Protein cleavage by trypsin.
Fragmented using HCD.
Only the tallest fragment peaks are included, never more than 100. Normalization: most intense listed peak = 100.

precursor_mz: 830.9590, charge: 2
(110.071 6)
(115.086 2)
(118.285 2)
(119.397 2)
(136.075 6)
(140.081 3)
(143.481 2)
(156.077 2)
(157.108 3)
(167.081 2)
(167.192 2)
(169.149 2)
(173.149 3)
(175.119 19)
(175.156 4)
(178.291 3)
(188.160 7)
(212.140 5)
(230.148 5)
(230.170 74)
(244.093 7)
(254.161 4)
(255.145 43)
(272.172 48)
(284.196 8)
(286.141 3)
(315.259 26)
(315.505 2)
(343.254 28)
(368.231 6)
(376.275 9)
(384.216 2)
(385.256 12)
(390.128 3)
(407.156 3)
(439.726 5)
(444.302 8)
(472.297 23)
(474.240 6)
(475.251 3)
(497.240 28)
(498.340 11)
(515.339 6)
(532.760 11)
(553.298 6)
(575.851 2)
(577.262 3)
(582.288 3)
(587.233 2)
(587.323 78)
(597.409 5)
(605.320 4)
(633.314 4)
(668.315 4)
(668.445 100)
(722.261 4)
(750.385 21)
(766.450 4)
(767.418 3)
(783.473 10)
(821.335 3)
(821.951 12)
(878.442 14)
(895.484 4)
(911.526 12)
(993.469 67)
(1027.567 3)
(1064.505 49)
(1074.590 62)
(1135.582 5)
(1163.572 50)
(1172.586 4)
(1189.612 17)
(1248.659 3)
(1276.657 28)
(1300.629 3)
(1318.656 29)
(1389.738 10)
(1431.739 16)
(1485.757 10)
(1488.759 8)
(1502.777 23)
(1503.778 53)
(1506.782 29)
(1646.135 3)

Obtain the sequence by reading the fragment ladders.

Precursor (2+) at m/z 830.9590: neutral mass 1659.903 Da.

y series read C-terminus first; origin at water plus a proton (19.018):
y1 175.119: +156.101 = R
y2 272.172: +97.053 = P
y3 385.256: +113.084 = L/I
y4 498.340: +113.084 = L/I
y5 597.409: +99.069 = V
y6 668.445: +71.036 = A
y7 783.473: +115.028 = D
y8 911.526: +128.053 = Q
y9 1074.590: +163.064 = Y
y10 1189.612: +115.022 = D
y11 1318.656: +129.044 = E
MH+ exceeds the last y ion by 342.25, corresponding to L/I with the terminal +229.16

b ladder (N-terminus first), start = proton (1.007):
b1 343.254: +342.247 = L/I with the terminal +229.16
b2 472.297: +129.043 = E
b3 587.323: +115.026 = D
b4 750.385: +163.062 = Y
b5 878.442: +128.057 = Q
b6 993.469: +115.027 = D
b7 1064.505: +71.036 = A
b8 1163.572: +99.067 = V
b9 1276.657: +113.085 = L/I
b10 1389.738: +113.081 = L/I
Gap from the last b ion to MH+ - H2O: 253.16 = maybe P + R; order not shown

Peptide: (tmt)-LEDYQDAVIIPR | calculated mass: 1659.903 Da. These steps cannot tell L from I.

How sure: 99%
Interpreted peaks: immonium Y at 136.075, y1-H2O at 157.108, y1 at 175.119, intact tag at 230.170, internal-QD at 244.093, y2-H2O at 254.161, y2-NH3 at 255.145, y2 at 272.172, internal-AVI at 284.196, internal-DAV at 286.141, a1 at 315.259, b1 at 343.254, y3-NH3 at 368.231, y3 at 385.256, internal-DYQ at 407.156, a2 at 444.302, b2 at 472.297, y4 at 498.340, b3 at 587.323, y5 at 597.409, y6 at 668.445, b4 at 750.385, y7-NH3 at 766.450, y7 at 783.473, p-H2O(2+) at 821.951, b5 at 878.442, y8 at 911.526, b6 at 993.469, b7 at 1064.505, y9 at 1074.590, a8 at 1135.582, b8 at 1163.572, y10-NH3 at 1172.586, y10 at 1189.612, a9 at 1248.659, b9 at 1276.657, y11-H2O at 1300.629, y11 at 1318.656, b10 at 1389.738